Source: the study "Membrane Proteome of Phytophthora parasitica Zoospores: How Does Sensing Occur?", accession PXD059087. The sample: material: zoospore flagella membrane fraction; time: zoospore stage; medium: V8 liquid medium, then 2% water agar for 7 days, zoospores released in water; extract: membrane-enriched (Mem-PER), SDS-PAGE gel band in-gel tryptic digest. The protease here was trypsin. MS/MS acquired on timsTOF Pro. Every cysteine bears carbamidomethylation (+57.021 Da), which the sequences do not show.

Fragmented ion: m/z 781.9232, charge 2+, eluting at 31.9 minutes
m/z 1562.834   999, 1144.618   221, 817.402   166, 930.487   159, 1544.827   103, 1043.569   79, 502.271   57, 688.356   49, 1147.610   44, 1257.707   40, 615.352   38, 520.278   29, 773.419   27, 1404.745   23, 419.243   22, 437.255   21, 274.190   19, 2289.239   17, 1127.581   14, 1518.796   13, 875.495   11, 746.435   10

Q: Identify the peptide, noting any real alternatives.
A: TGFITILQ[Deamidated]NHYVR
Chance of being right: 0.99

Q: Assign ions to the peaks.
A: 1562.834 -> precursor, 1144.618 -> y9, 817.402 -> y6, 930.487 -> y7, 1043.569 -> y8, 502.271 -> b5-H2O, 688.356 -> y5, 1257.707 -> y10, 615.352 -> b6-H2O, 520.278 -> b5, 773.419 -> precursor-NH3^2, 419.243 -> y3-H2O, 437.255 -> y3, 274.190 -> y2, 1127.581 -> y9-NH3, 875.495 -> b8

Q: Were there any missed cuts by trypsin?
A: No missed sites.

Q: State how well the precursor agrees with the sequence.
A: The mass error is +4.2 ppm, as the calculated m/z is 781.9199.